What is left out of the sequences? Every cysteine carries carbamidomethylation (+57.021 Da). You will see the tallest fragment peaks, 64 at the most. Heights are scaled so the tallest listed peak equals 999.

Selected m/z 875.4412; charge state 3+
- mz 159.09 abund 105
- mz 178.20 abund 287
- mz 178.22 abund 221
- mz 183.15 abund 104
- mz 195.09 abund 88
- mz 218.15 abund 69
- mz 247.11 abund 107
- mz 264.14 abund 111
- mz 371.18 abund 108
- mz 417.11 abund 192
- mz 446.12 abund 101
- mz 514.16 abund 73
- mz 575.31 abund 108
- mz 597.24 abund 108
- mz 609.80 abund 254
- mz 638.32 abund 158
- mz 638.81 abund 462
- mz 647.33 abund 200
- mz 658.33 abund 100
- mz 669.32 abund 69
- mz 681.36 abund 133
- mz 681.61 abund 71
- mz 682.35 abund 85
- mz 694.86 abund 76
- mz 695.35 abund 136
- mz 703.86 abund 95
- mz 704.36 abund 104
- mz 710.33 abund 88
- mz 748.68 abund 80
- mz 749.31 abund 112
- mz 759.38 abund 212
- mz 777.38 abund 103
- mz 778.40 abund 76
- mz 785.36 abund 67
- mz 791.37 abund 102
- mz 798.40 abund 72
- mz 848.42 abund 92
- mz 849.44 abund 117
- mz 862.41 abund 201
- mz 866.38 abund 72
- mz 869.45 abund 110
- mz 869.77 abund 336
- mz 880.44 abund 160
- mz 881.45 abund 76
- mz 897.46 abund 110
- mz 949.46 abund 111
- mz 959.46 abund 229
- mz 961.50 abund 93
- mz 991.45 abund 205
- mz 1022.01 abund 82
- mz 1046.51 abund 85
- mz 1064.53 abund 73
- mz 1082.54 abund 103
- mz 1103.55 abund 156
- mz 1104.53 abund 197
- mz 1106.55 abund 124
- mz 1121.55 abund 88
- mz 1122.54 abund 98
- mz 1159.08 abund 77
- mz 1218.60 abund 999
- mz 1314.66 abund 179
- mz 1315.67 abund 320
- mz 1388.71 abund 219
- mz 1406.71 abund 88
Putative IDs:
  QYQGHLAVTTHGLPCLAW(+15.99)ASAQAK	0.90
PTMs: oxidation on W18
Calculated monoisotopic mass: 2623.2965 Da
Precursor error: +2.0 ppm
Bond coverage: 13 of 23
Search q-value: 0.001
Neutral mass: 2623.302 Da
Fragment annotation: y2 +AK = 218.15 | y6 = 575.31 | y7 +W(+15.99) = 777.38 | y8 +A = 848.42 | y9 +L = 961.50 | y10 +C = 1121.55 | y11 +P = 1218.60 | y11 2+ = 609.80 | y13 +GL = 1388.71 | y13 2+ = 694.86 | y22 3+ = 778.40 | b7 = 798.40 | b8 +V = 897.46 | b12 2+ = 647.33 | b13 +L = 1406.71 | b13 2+ = 703.86 | b20 2+ = 1104.53 | y7-H2O = 759.38 | y12-NH3 = 1314.66 | b5-NH3 = 597.24 | b6-NH3 = 710.33 | b8-NH3 = 880.44 | b10-NH3 = 1082.54 | b12-H2O 2+ = 638.32 | b12-NH3 2+ = 638.81 | b13-NH3 2+ = 695.35 | a2 = 264.14 | precursor-H2O 3+ = 869.45 | precursor-NH3 3+ = 869.77 | int(GH) = 195.09 | int(LPC) = 371.18 | immonium W = 159.09 | b13 2+ isotope = 704.36

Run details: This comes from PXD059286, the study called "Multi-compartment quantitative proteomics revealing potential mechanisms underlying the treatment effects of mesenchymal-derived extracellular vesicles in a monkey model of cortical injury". Species sampled: Macaca mulatta. Protein digestion was performed with trypsin. Precursors were fragmented using HCD; instrument: Orbitrap Fusion Lumos.